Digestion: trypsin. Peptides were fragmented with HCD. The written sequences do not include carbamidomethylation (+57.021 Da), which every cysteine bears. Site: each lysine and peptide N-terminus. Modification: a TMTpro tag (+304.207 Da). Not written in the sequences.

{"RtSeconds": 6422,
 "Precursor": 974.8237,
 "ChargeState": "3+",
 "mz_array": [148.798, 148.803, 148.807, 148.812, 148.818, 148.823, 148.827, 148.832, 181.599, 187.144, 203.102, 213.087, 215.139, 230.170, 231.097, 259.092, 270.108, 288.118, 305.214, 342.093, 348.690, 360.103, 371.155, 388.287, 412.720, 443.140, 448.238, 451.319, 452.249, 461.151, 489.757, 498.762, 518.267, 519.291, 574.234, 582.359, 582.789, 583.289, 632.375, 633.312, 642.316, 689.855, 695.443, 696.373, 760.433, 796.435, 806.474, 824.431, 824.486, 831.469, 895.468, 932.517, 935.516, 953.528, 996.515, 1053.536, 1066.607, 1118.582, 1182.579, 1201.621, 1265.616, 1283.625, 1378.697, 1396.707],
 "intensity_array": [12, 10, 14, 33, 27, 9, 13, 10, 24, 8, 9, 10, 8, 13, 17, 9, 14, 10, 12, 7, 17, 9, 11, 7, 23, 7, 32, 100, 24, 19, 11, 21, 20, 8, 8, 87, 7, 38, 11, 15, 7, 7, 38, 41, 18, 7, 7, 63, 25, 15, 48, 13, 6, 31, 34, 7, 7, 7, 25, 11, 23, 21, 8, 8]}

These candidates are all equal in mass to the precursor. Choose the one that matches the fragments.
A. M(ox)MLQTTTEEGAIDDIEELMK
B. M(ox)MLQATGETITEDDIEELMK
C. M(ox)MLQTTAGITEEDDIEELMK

B, M(ox)MLQATGETITEDDIEELMK. b and y ions with a match: 10 for A, 16 for B and 10 for C.

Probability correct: 95%
Ion assignments: 187.14 [int. TI-CO]; 203.10 [int. ET-CO]; 213.09 [int. ET-H2O]; 215.14 [int. TI]; 231.10 [int. ET]; 259.09 [int. EE]; 270.11 [int. TGE-H2O]; 288.12 [int. TGE]; 305.21 [tag ion]; 342.09 [int. EDD-H2O]; 360.10 [int. EDD]; 451.32 [y1]; 452.25 [b1]; 461.15 [int. TEDD]; 519.29 [b2-CH4SO]; 582.36 [y2]; 583.29 [b2]; 632.38 [b3-CH4SO]; 695.44 [y3]; 696.37 [b3]; 760.43 [b4-CH4SO]; 796.44 [a4]; 806.47 [y4-H2O]; 824.43 [b4]; 824.49 [y4]; 831.47 [b5-CH4SO]; 895.47 [b5]; 932.52 [b6-CH4SO]; 935.52 [y5-H2O]; 953.53 [y5]; 996.52 [b6]; 1053.54 [b7]; 1066.61 [y6]; 1118.58 [b8-CH4SO]; 1182.58 [b8]; 1265.62 [b9-H2O]; 1283.63 [b9]; 1378.70 [b10-H2O]; 1396.71 [b10]